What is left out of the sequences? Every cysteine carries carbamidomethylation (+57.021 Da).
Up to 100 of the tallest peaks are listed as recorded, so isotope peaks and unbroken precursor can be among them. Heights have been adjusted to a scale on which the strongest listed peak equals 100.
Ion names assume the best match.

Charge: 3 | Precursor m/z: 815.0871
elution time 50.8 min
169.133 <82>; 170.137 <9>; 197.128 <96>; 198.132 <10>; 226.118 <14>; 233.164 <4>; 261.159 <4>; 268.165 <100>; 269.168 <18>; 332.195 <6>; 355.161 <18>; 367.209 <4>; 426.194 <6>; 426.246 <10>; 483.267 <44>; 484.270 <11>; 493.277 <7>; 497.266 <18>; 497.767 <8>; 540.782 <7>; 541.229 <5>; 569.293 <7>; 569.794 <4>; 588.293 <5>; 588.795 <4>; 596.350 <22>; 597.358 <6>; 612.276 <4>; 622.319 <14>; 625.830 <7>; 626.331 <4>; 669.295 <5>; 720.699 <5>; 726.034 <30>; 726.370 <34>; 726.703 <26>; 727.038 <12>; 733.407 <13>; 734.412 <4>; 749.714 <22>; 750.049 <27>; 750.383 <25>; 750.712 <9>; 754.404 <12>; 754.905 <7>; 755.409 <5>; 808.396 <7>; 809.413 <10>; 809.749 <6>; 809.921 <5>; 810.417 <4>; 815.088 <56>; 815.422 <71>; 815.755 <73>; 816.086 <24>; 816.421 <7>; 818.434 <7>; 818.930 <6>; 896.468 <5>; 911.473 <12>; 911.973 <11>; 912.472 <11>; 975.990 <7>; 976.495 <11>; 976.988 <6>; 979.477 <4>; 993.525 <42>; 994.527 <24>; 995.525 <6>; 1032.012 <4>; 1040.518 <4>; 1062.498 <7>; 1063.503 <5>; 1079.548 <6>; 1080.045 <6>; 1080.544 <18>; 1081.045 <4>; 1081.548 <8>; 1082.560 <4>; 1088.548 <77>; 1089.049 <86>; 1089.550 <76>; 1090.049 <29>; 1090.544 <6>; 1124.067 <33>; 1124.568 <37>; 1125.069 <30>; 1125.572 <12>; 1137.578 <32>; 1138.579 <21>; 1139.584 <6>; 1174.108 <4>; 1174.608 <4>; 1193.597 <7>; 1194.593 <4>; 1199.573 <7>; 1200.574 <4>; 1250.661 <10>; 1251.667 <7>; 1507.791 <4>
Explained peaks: y4 (426.246), y5 +G (483.267), y6 +L (596.350), y7 +H (733.407), y7²⁺ (367.209), y8 +Y (896.468), y9 +P (993.525), y9²⁺ (497.266), y10²⁺ +S (540.782), y11 +G (1137.578), y11²⁺ (569.293), y12 +L (1250.661), y12²⁺ (625.830), y15 +GSL (1507.791), y15²⁺ (754.404), y16²⁺ +Q (818.434), y17²⁺ +W (911.473), y18²⁺ +E (975.990), y20²⁺ +PQ (1088.548), y20³⁺ (726.034), y21²⁺ +A (1124.067), y21³⁺ (749.714), b2 +PV (197.128), b3 +A (268.165), b5 +PQ (493.277), b6 +E (622.319), b7 +W (808.396), b11 (1193.597), y9-NH3 (976.495), y20-H2O²⁺ (1079.548), b10-H2O (1062.498), a2 (169.133), precursor-NH3³⁺ (809.413), precursor³⁺ (815.088), internal PQ (226.118), internal PQE (355.161), internal APQE (426.194), internal PQEWQ (669.295), a2 isotope (170.137), b2 isotope (198.132), b3 isotope (269.168), y5 isotope (484.270), y9²⁺ isotope (497.767), y11²⁺ isotope (569.794), y6 isotope (597.358), y12²⁺ isotope (626.331), y20³⁺ isotope (726.370), y20³⁺ 2nd isotope (726.703), y20³⁺ 3rd isotope (727.038), y7 isotope (734.412), y21³⁺ isotope (750.049), y21³⁺ 2nd isotope (750.383), y21³⁺ 3rd isotope (750.712), y15²⁺ isotope (754.905), y15²⁺ 2nd isotope (755.409), precursor-NH3³⁺ isotope (809.749), precursor³⁺ isotope (815.422), precursor³⁺ 2nd isotope (815.755), precursor³⁺ 3rd isotope (816.086), y16²⁺ isotope (818.930), y17²⁺ isotope (911.973), y17²⁺ 2nd isotope (912.472), y9 isotope (994.527), y9 2nd isotope (995.525), b10-H2O isotope (1063.503), y20-H2O²⁺ isotope (1080.045), y20²⁺ isotope (1089.049), y20²⁺ 2nd isotope (1089.550), y20²⁺ 3rd isotope (1090.049), y21²⁺ isotope (1124.568), y21²⁺ 2nd isotope (1125.069), y21²⁺ 3rd isotope (1125.572), y11 isotope (1138.579), y11 2nd isotope (1139.584), b11 isotope (1194.593), y12 isotope (1251.667)
Ranked matches:
1. PVAPQEWQGSLLGSPYHLGPGPR (99%)
PTMs: none; Formula: C112H167N31O31; Calculated mass: 2442.2444 Da; Error: -2.0 ppm; Bond coverage: 15 of 22; Source protein: Transferrin receptor protein 2 (TFR2, Q9UP52); Position in protein: 374-396; Species: Homo sapiens; Neutral mass: 2442.239 Da; Order taken from the database: P1-V2, P4-Q5, G9-L11, P20-R23

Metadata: Origin (species): Homo sapiens. The experiment used HCD for fragmentation.